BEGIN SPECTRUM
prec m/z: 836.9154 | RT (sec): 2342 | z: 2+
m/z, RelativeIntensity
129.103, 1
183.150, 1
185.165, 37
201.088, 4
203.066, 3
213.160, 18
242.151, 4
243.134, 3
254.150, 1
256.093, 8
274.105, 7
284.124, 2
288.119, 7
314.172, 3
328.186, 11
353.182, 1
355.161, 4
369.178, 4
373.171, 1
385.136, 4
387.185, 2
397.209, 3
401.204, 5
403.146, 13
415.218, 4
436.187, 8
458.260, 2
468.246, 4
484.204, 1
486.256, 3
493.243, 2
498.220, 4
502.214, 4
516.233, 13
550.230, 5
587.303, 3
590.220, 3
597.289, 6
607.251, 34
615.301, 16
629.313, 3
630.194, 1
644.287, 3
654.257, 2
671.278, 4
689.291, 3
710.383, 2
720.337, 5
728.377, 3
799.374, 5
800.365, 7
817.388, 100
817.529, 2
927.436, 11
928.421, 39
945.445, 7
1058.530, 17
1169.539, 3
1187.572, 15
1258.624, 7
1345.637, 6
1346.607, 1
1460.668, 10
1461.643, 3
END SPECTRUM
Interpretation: LVDSAEIQPIGNC(cam)EK (0.99)
Modifications: carbamidomethylation on C13
Molecular formula: C70H117N19O26S
Calculated mass: 1671.8138 Da
Matched intensity: 86%
Cleavages seen: 11 of 14
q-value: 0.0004
From protein: Polycomb protein SCMH1 (SCMH1, Q96GD3)
Organism: Homo sapiens
Neutral mass: 1671.816 Da
Stretches of unproven order: L1-V2, C13-K15
Marked peaks: 129.103 = y1-18, 185.165 = a2, 201.088 = int. AE, 203.066 = int. DS, 213.160 = b2, 242.151 = int. IQ, 243.134 = int. EI, 256.093 = int. DSA-18, 274.105 = int. DSA, 288.119 = int. SAE, 314.172 = int. AEI, 328.186 = b3, 373.171 = int. VDSA, 397.209 = b4-18, 401.204 = int. SAEI, 403.146 = int. DSAE, 415.218 = b4, 436.187 = y3, 458.260 = a5, 468.246 = b5-18, 486.256 = b5, 550.230 = y4, 587.303 = a6, 590.220 = y5-17, 597.289 = b6-18, 607.251 = y5, 615.301 = b6, 671.278 = int. PIGNC(cam)E, 720.337 = y6, 728.377 = b7, 799.374 = y7-18, 800.365 = y7-17, 817.388 = y7, 927.436 = y8-18, 928.421 = y8-17, 945.445 = y8, 1058.530 = y9, 1187.572 = y10, 1345.637 = y12, 1460.668 = y13

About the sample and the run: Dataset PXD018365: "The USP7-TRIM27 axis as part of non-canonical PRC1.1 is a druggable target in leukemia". The biological source of the sample is Homo sapiens. The study examines how the deubiquitinase USP7 and TRIM27 contribute to the non-canonical PRC1.1 Polycomb complex in leukemia cells. GFP-tagged Polycomb subunits or USP7 were pulled down from K562 nuclear extracts, and interactors were quantified label-free. Pull-downs compared USP7 inhibitor (P22077) treatment with DMSO vehicle. GFP-Trap pull-downs from K562 nuclear extracts; short NuPAGE run, single-slice in-gel trypsin digestion; nano-LC C18 (50 cm) 90 min gradient on Q Exactive Plus, data-dependent top-10 HCD; MaxQuant LFQ/iBAQ. Experimental condition: strain: K562; genotype: expressing GFP-RING1B; treatment: vehicle (DMSO); extract: GFP-Trap pull-down. Proteolytic enzyme: trypsin. Fragmentation: HCD.